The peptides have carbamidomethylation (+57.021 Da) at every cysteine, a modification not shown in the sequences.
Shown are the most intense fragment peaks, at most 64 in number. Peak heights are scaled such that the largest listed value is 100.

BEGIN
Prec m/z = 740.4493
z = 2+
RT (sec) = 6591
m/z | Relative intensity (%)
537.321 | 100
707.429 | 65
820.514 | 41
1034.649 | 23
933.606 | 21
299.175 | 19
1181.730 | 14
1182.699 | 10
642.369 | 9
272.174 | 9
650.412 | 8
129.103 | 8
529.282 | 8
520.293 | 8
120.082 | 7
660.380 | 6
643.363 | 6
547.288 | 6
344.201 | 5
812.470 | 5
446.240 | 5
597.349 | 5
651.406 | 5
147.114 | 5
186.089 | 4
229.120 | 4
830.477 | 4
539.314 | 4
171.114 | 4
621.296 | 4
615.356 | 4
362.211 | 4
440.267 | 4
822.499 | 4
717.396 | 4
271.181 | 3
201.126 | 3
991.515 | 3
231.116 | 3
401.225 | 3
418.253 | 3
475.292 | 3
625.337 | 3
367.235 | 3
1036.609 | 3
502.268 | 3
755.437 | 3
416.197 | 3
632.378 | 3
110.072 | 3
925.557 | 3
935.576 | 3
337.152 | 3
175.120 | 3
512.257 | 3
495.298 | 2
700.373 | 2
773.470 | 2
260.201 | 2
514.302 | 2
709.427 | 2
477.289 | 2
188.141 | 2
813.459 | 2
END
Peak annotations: y1 at 175.12, y2 at 272.17, y4 at 440.27, y5 at 537.32, y6 at 650.41, y7 at 707.43, y8 at 820.51, y9 at 933.61, y10 at 1034.65, y11 at 1181.73, b2 at 171.11, b3 at 299.18, b4 at 446.24, b5 at 547.29, b6 at 660.38, b7 at 773.47, b8 at 830.48, y5-NH3 at 520.29, b5-H2O at 529.28, b6-H2O at 642.37, b6-NH3 at 643.36, b8-H2O at 812.47, b8-NH3 at 813.46, b9-H2O at 925.56, a3 at 271.18, a4 at 418.25, GQ internal at 186.09, FTL-H2O internal at 344.20, FTL internal at 362.21, imm(F) at 120.08
Shortlist:
* LGQFTLIGIPPAPR | almost certain
Modifications: none; Backbone bonds with an ion: 11 of 13; Source protein: Stress-70 protein, mitochondrial (HSPA9, P38646); Position in protein: 500-513; Species: Homo sapiens

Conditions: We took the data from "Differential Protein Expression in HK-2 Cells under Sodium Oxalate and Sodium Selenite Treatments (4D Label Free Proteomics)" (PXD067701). Taxon: Homo sapiens. Sample details: strain: HK-2; material: cells. Digestion of the proteins employed trypsin. The instrument in this experiment was Q Exactive; ions were fragmented by HCD.